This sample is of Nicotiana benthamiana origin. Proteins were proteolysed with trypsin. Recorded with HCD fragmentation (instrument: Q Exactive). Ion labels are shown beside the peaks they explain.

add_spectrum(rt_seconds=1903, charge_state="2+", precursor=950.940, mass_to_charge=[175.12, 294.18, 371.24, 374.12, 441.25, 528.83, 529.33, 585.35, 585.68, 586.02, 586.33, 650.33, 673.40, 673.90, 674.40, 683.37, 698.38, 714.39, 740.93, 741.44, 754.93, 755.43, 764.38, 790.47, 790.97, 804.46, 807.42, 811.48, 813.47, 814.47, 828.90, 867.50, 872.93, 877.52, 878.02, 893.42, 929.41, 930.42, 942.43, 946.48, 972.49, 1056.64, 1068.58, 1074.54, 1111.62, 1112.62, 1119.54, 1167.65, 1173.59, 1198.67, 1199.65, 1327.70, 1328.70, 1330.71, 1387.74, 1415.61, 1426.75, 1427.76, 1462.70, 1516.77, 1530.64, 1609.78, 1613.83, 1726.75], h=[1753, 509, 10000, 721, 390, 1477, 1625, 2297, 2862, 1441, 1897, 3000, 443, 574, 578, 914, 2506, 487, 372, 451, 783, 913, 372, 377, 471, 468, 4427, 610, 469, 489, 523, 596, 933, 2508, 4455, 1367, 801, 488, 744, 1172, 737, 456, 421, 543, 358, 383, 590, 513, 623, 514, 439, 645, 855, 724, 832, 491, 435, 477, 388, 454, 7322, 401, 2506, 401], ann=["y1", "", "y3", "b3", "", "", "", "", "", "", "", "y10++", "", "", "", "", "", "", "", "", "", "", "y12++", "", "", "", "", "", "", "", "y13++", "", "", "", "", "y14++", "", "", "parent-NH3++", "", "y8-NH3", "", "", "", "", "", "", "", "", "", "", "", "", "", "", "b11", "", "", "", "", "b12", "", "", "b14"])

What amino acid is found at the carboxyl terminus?
Arginine, i.e. R.

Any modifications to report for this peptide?
No, there is none to report.

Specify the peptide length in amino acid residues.
Number of residues: 15.

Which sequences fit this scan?
DEEIDYFPSRYDPVR [99%]

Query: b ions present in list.
b3, b11, b12 and b14.

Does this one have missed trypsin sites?
Number missed: 1, directly after R10.